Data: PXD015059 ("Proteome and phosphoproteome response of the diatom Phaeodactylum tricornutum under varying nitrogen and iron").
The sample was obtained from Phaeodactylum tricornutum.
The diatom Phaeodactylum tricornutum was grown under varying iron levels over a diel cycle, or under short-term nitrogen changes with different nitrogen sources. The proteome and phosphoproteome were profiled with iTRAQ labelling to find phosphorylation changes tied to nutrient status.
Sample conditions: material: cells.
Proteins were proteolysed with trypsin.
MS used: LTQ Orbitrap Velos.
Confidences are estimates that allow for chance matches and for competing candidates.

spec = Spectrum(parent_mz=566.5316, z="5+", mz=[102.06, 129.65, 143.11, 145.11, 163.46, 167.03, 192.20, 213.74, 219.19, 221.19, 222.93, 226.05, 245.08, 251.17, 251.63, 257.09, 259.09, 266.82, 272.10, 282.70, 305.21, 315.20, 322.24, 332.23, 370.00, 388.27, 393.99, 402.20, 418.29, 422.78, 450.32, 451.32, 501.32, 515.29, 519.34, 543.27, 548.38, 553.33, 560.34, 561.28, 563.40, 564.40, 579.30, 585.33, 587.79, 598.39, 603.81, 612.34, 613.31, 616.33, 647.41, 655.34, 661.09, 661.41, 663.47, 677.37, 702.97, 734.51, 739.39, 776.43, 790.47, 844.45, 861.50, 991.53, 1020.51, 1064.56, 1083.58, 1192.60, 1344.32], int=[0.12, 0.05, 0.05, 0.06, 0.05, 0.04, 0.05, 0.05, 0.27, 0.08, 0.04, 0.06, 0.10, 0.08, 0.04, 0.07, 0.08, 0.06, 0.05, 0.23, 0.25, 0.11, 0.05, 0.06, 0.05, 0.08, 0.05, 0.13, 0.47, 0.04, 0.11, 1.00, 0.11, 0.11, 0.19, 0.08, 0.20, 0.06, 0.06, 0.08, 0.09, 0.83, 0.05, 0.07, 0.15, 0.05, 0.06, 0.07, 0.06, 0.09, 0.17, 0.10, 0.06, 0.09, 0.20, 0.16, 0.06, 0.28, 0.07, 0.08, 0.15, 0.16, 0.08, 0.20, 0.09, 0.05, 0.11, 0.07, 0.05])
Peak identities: 451.32: y1, 564.40: y2, 282.70: y2++, 663.47: y3, 332.23: y3++, 734.51: y4, 418.29: b1, 519.34: b2, 647.41: b3, 776.43: b4, 1020.51: b6, 1192.60: b8, 991.53: b12++, 1083.58: b14++, 501.32: b2-H2O, 245.08: internal-ED, 661.41: internal-LK(+304.21)D, 677.37: internal-K(+304.21)DE, 102.06: E immonium, 305.21: cleaved tag
Match: (+304.21)-LTQEDETALK(+304.21)DEIAVLK(+304.21)
Confidence: very strong, 99%
Also possible: none in contention
Mods: an iTRAQ 8-plex tag on the N-terminus, an iTRAQ 8-plex tag on K10 and an iTRAQ 8-plex tag on K17 | Molecular formula: C104[13C]21H214N29[15N]3O40 | Calculated monoisotopic mass: 2827.6311 Da | Explained intensity: 55% | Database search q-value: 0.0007 | Taxon: Phaeodactylum tricornutum | Observed mass: 2827.622 Da